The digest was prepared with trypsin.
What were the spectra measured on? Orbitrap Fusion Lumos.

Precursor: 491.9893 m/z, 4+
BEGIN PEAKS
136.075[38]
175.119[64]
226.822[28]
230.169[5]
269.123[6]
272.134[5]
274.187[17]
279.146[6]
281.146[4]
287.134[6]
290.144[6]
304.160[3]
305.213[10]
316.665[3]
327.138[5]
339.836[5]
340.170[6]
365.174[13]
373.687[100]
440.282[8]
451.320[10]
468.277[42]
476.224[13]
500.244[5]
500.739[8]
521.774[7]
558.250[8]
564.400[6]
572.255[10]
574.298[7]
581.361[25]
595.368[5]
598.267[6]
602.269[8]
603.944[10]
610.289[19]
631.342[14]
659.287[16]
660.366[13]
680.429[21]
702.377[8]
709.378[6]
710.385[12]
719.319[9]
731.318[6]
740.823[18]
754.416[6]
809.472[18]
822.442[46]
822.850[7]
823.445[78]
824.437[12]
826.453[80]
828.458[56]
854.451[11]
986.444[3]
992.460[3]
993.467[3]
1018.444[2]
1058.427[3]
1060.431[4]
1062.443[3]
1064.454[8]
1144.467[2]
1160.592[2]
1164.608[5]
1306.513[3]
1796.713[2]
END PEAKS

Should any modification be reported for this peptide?
Yep: a TMTpro tag on the N-terminus.

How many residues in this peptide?
12 amino acid residues.

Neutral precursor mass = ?
Computed: 1963.928 Da. Method: (m/z − 1.00728) × 4.

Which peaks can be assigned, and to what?
136.08: imm(Y)
175.12: y_1
272.13: y_2-H2O
290.14: y_2
305.21: whole tag
316.67: y_4++
339.84: y_7+++
340.17: y_7+++ M+1
365.17: y_5-NH3++
373.69: y_5++
440.28: a_1
468.28: b_1
476.22: y_3
500.24: y_7-H2O++
500.74: y_7-NH3++
558.25: y_8-NH3++
572.26: internal-DNRW
610.29: b_7++
631.34: b_2
659.29: y_10-NH3++
702.38: b_3
740.82: y_11-NH3++

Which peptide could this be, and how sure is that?
(tmtpro)-YYAMDRDNRWDR [99%]

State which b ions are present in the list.
b1, b2, b3 and b7.

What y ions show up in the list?
y1, y2, y3, y4, y5 and y7.